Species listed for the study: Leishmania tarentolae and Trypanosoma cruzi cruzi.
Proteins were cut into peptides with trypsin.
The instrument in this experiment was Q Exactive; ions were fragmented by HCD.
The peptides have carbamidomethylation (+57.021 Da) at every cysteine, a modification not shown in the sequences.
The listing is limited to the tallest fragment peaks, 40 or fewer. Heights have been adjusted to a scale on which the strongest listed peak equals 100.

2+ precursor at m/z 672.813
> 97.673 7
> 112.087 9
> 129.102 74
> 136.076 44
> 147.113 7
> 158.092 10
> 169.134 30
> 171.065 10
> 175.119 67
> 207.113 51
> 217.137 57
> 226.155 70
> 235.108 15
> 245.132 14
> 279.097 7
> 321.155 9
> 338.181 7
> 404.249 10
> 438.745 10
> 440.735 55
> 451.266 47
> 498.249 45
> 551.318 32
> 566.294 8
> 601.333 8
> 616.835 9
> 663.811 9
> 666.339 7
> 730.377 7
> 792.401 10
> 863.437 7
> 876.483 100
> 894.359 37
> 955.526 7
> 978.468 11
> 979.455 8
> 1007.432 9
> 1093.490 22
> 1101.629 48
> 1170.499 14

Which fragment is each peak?
* 175.119 = y(1)+
* 440.735 = y(7)++
* 207.113 = a(2)+
* 451.266 = y(3)+
* 498.249 = y(8)++
* 136.076 = immonium Y
* 894.359 = b(8)+
* 1093.490 = y(9)-NH3+
* 235.108 = b(2)+
* 1170.499 = b(10)+
* 978.468 = y(8)-NH3+
* 792.401 = y(6)-NH3+
* 158.092 = y(1)-NH3+
* 321.155 = y(2)-NH3+
* 112.087 = immonium R-NH3
* 663.811 = precursor-H2O++
* 566.294 = y(4)+
* 863.437 = y(7)-NH3+
* 338.181 = y(2)+
* 279.097 = YD internal

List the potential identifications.
AYDDASRDIYR
Chance of being right: 99%